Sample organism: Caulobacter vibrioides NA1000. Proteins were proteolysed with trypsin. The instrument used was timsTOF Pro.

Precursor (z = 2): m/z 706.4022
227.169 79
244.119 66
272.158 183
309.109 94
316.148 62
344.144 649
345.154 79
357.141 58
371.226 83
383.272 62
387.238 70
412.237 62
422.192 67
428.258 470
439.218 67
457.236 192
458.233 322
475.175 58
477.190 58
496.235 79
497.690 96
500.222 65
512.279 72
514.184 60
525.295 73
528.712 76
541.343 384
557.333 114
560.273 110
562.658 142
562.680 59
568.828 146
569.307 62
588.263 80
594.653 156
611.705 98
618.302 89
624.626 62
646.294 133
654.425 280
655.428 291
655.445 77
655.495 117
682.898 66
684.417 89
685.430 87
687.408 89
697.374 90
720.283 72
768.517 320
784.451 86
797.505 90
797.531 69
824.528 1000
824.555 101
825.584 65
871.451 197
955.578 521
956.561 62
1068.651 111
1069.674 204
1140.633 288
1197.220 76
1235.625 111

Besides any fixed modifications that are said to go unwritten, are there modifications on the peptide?
Modifications to report: none.

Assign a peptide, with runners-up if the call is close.
DDILMGLLLRPVG [99%]

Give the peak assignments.
y3+ (272.158), a3+ (316.148), b3+ (344.144), int(LLR) (383.272), y4+ (428.258), b4-H2O+ (439.218), y5+ (541.343), a5+ (560.273), b5+ (588.263), y6+ (654.425), y8+ (824.528), b8+ (871.451), y9+ (955.578), y10+ (1068.651), b10+ (1140.633)

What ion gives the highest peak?
m/z 824.528, ion y8+, the last 8 residues (GLLLRPVG), charge 1+.

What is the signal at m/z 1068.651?
m/z 1068.651 is assigned as y10+, that is, the last 10 residues (LMGLLLRPVG), charge 1+.

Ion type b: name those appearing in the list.
b3, b5, b8 and b10.